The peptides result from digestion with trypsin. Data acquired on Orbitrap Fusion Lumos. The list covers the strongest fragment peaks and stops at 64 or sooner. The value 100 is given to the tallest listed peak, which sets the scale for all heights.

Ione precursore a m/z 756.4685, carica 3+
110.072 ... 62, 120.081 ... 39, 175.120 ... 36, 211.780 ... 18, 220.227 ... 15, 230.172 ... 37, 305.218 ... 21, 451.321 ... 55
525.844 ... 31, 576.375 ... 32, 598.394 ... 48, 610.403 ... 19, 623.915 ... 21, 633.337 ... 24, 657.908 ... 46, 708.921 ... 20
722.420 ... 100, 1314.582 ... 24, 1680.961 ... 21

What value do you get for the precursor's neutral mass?
Neutral mass = 3 × (m/z − 1.00728) = 2266.384 Da.

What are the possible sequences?
(+304.21)-K(+304.21)ALETYEIIFK(+304.21) [99%]

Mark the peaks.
{"F immonium": 120.081, "cleaved tag": 305.218, "y1": 451.321, "b4^2": 525.844, "b5^2": 576.375, "y2": 598.394, "b6^2": 657.908, "b7^2": 722.420}